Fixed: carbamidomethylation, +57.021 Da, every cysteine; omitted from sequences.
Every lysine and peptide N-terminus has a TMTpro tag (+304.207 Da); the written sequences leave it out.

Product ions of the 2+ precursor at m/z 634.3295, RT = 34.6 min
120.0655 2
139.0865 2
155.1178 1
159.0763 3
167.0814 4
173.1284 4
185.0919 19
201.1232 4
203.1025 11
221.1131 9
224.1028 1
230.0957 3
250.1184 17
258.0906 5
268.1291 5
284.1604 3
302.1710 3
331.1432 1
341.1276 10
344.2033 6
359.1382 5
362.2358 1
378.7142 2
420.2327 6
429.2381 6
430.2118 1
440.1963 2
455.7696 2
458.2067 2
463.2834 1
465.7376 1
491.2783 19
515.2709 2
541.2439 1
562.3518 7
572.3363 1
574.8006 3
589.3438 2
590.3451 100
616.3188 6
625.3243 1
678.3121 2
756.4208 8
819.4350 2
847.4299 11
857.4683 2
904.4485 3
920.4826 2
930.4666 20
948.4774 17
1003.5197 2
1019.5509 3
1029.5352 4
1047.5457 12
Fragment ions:
120.0655: y1
173.1284: internal-TV-CO
201.1232: internal-TV
203.1025: y2-H2O
221.1131: y2
230.0957: internal-PC-CO
258.0906: internal-PC
302.1710: y3-H2O
341.1276: internal-PCT-H2O
359.1382: internal-PCT
362.2358: b1
458.2067: internal-VPCT
463.2834: a2
491.2783: b2
562.3518: a3
572.3363: b3-H2O
590.3451: b3
625.3243: prec-H2O^2+
678.3121: y6
819.4350: a5
847.4299: b5
920.4826: a6
930.4666: b6-H2O
948.4774: b6
1019.5509: a7
1029.5352: b7-H2O
1047.5457: b7
Hits:
* GEVPCTVTT - very high, 99%
Monoisotopic mass: 1266.6450 Da
Precursor error: -0.5 ppm
Bonds covered: 7 of 8
Protein match: ATP synthase peripheral stalk subunit OSCP, mitochondrial (Atp5po, Q9DB20)
Location: 137-145
Cleavage: one end was not made by the enzyme
Residues whose order the peaks leave open: P4-C5

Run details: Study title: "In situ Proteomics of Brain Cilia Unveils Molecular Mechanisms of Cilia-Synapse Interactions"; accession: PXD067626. Origin (species): Mus musculus. Experimental condition: extract: streptavidin-enriched biotinylated proteins; fraction: fraction 2. Proteins were digested with trypsin. Fragmentation by HCD.